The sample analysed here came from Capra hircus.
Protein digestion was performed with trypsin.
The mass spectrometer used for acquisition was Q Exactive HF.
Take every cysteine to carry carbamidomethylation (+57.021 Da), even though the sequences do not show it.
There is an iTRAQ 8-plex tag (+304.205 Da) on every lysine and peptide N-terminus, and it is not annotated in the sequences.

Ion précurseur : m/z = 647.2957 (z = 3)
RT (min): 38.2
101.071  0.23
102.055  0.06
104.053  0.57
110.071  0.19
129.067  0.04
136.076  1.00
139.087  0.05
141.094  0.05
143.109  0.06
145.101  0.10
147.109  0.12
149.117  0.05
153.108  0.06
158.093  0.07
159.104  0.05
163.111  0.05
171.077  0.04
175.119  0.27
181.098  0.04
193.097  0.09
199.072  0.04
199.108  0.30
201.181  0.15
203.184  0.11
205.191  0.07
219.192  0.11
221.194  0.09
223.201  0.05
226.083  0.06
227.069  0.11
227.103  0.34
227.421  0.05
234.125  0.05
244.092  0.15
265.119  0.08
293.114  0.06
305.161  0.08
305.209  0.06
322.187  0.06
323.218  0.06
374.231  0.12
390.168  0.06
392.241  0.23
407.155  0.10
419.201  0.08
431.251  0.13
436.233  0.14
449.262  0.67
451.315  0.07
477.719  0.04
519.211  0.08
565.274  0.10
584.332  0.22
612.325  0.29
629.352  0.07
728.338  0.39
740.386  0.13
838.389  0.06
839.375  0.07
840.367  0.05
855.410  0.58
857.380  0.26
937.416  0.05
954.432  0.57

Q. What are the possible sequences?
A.
  SGYQDMPEYENFR [very high, 99%]

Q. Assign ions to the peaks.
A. 101.071 is Q immonium | 102.055 is E immonium | 104.053 is M immonium | 136.076 is Y immonium | 158.093 is y(1)-NH3 | 175.119 is y(1) | 199.108 is internal PE-CO | 227.103 is internal PE | 244.092 is internal QD | 265.119 is internal EY-CO | 293.114 is internal EY | 305.161 is y(2)-NH3 | 322.187 is y(2) | 390.168 is internal PEY | 392.241 is b(1) | 407.155 is internal YQD | 419.201 is y(3)-NH3 | 431.251 is b(2)-H2O | 436.233 is y(3) | 449.262 is b(2) | 477.719 is y(7)++ | 519.211 is internal PEYE | 565.274 is y(4) | 584.332 is a(3) | 612.325 is b(3) | 728.338 is y(5) | 740.386 is b(4) | 838.389 is b(5)-NH3 | 839.375 is y(6)-H2O | 840.367 is y(6)-NH3 | 855.410 is b(5) | 857.380 is y(6) | 937.416 is y(7)-NH3 | 954.432 is y(7)

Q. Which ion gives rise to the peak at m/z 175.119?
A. The peak at m/z 175.119 is the ion y(1), which here means the last residue (R), charge 1+.